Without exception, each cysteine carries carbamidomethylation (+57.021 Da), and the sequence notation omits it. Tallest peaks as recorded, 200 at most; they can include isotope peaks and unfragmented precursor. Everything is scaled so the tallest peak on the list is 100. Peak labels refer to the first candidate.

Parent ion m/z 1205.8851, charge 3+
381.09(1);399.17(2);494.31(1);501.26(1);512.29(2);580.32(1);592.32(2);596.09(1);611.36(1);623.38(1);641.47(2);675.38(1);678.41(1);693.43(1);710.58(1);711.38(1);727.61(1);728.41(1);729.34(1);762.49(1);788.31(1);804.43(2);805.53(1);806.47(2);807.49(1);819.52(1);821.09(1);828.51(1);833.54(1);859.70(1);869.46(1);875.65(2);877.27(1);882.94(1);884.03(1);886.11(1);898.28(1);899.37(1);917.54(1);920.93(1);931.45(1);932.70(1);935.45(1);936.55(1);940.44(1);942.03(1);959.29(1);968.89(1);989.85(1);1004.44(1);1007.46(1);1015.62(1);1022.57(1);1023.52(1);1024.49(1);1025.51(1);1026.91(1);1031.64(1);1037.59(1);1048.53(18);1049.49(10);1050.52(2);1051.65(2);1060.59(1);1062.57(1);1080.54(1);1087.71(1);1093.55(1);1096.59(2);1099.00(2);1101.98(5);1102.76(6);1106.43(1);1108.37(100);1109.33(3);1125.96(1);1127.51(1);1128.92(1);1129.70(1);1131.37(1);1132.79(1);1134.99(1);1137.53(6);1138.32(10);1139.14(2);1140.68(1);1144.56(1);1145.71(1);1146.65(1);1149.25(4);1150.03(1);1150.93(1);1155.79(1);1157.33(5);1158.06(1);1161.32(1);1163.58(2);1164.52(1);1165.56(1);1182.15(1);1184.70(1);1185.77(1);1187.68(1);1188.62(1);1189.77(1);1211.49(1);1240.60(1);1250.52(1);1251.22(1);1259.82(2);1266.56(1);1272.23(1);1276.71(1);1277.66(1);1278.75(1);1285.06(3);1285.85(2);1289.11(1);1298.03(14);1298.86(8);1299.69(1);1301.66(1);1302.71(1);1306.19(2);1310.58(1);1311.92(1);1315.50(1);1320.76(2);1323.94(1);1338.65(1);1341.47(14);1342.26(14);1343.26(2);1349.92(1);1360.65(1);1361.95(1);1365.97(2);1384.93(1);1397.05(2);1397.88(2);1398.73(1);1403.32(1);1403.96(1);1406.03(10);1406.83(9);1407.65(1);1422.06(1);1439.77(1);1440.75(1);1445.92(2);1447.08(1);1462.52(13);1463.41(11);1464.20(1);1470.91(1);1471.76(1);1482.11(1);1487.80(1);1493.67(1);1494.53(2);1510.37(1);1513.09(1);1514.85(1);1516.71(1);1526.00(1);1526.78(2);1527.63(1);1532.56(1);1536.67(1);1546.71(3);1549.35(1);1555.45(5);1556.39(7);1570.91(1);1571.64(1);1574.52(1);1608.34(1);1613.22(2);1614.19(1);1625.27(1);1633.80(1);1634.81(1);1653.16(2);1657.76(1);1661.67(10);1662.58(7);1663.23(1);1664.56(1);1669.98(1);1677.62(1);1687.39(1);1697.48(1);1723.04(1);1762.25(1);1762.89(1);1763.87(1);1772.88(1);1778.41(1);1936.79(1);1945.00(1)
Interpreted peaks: {"1048.53": "y8", "1163.58": "y9 +D", "1149.25": "y19^2+", "1298.03": "y22^2+ +PTV", "1341.47": "y23^2+ +S", "1406.03": "y24^2+ +E", "1462.52": "y25^2+ +L", "1555.45": "y27^2+ +GE", "1613.22": "y28^2+ +D", "1661.67": "y29^2+ +P", "806.47": "b7", "1285.06": "b23^2+", "1397.88": "b25-18^2+", "807.49": "b7 13C", "1049.49": "y8 13C", "1164.52": "y9 13C"}
Likeliest peptide: FFPDGELESPTVTFAVQSHSYLDPFPDCEQR - very strong, 99%
Calculated monoisotopic mass: 3614.6300 Da; Precursor error: +1.0 ppm; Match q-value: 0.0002; Protein: Uncharacterized protein (Tb05.1P6.140, Q57ZS6); Position in protein: 250-280; Neutral mass: 3614.633 Da; Residues whose order the peaks leave open: G5-E6, P10-V12, T13-L22, P24-R31

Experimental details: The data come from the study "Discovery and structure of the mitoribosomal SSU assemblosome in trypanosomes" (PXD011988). Sample: Trypanosoma brucei brucei TREU927. The sample: strain: TREU927; material: affinity-purified mitoribosomal small subunit assembly intermediate. enzyme=trypsin. Tandem mass spectra were obtained on LTQ Orbitrap Elite. Fragment masses are of low resolution, good to about 0.5 m/z.